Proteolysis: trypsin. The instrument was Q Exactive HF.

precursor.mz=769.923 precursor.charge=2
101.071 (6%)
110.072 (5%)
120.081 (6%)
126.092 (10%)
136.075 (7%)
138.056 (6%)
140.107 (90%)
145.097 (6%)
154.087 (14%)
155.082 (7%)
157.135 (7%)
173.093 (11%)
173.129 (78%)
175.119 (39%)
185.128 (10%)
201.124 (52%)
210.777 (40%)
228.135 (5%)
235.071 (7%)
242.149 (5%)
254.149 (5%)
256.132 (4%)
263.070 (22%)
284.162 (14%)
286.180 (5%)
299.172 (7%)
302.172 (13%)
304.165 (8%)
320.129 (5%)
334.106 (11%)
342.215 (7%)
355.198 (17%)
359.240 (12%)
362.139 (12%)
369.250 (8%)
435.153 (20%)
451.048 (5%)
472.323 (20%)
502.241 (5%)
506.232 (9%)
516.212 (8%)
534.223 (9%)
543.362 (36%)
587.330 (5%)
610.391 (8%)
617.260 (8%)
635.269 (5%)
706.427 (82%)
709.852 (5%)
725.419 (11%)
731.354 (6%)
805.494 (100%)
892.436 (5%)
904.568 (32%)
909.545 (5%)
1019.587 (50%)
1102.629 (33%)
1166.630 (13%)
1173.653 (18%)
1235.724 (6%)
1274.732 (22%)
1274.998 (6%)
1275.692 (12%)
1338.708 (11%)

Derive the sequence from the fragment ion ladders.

Neutral precursor mass: 1537.831 Da, from m/z 769.923 at charge 2+.

y series, read from the C-terminus, starting from water plus a proton (19.018):
y1 175.119: +156.101 = R
y(n) 359.240: +184.121 = a gap that may be A + L/I (this step gives no order)
y(n) 472.323: +113.083 = L/I
y(n) 543.362: +71.039 = A
y(n) 706.427: +163.065 = Y
y(n) 805.494: +99.067 = V
y(n) 904.568: +99.074 = V
y(n) 1019.587: +115.019 = D
y(n) 1166.630: +147.043 = M(+15.99)
y(n) 1338.708: +172.078 = a gap that may be A + T (this step gives no order)
Step from the final y ion to the whole peptide (MH+): 200.13 = a gap that may be L/I + S, or T + V (this step gives no order)

b ladder, starting at 1.007 for a proton, read from the N-terminus:
b2 201.124: +200.117 = a gap that may be L/I + S, or T + V (this step gives no order)
b3 302.172: +101.048 = T
b(n) 635.269: +333.097 = a gap that may be M(+15.99) + W (this step gives no order)

Joining the ladders at b 302.172 and y 1166.630: 71.04 = A

Reading, N- to C-terminus: [200.117]TAM(+15.99)DVVYAL[184.121]R (unresolved stretches are given as masses). L stands for leucine or isoleucine, which have the same mass.

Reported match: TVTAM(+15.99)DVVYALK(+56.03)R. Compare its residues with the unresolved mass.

- TV: calculated 200.116, observed 200.117
- K(+56.03): calculated 184.121, observed 184.121
The whole peptide comes to 1537.817 Da, against 1537.831 measured.

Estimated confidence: highly likely, 90%
Peak identities: y1 = 175.119, y2 = 359.240, y3 = 472.323, y4 = 543.362, y5 = 706.427, y6 = 805.494, y7 = 904.568, y8 = 1019.587, y9 = 1166.630, y11 = 1338.708, b2 = 201.124, b3 = 302.172, b6 = 635.269, y2-NH3 = 342.215, y9-CH4SO = 1102.629, b3-H2O = 284.162, b4-H2O = 355.198, b6-H2O = 617.260, a2 = 173.129, internal TA-CO = 145.097, internal TA-H2O = 155.082, internal AL-CO = 157.135, internal TA = 173.093, internal AL = 185.128, internal M(+15.99)D = 263.070, internal TAM(+15.99) = 320.129, internal AM(+15.99)D = 334.106, internal M(+15.99)DV = 362.139, internal ALK(+56.03) = 369.250, internal TAM(+15.99)D = 435.153, immonium Y = 136.075